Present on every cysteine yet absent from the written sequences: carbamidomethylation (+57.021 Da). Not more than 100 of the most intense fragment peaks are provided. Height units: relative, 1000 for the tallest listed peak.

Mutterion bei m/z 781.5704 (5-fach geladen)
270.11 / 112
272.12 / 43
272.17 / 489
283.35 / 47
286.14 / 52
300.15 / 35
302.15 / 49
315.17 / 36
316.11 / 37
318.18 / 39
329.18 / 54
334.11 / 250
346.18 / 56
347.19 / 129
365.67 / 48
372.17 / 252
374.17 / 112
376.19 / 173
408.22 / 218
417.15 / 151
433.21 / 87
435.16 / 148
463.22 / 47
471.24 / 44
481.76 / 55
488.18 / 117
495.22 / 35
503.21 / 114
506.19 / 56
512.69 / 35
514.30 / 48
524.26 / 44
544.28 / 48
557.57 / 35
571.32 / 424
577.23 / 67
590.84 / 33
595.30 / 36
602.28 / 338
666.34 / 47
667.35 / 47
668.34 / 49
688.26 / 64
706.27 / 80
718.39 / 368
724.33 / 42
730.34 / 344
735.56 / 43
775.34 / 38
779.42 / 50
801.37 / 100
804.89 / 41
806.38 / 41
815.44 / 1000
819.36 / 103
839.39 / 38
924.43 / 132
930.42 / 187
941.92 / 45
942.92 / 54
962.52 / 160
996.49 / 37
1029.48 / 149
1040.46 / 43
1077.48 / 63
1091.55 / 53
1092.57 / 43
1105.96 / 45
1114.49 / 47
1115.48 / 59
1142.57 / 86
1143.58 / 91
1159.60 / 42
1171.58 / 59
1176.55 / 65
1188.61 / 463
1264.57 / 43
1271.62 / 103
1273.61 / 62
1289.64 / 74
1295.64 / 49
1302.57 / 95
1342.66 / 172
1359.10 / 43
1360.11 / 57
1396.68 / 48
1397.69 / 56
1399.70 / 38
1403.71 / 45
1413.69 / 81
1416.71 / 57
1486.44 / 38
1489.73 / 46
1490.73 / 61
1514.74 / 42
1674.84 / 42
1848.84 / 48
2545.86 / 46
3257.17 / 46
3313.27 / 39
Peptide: AHYMVQPLAFHTPDCNCQGFIDLPEFPFGLEPR 99%
Error: +3.8 ppm | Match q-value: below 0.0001
Fragment ions: 272.17 [y2], 514.30 [y4], 571.32 [y5], 718.39 [y6], 815.44 [y7], 408.22 [y7++], 962.52 [y8], 481.76 [y8++], 1091.55 [y9], 1188.61 [y10], 1416.71 [y12], 372.17 [b3], 503.21 [b4], 602.28 [b5], 730.34 [b6], 365.67 [b6++], 1295.64 [b11], 1396.68 [b12], 804.89 [b14++], 941.92 [b16++], 1114.49 [b19++], 1171.58 [y10-NH3], 1399.70 [y12-NH3], 1105.96 [b19-NH3++], 300.15 [internal-GLE], 302.15 [internal-PFG], 318.18 [internal-GFI], 374.17 [internal-PEF], 376.19 [internal-FID], 433.21 [internal-GFID], 544.28 [internal-PFGLE], 1397.69 [b12 M+1]

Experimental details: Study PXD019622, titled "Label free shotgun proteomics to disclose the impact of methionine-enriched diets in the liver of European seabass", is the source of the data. Organism: Dicentrarchus labrax. Recorded for this sample: material: liver; time: 85 days of feeding. Enzymatic digestion was performed using trypsin. These spectra were measured on Q Exactive.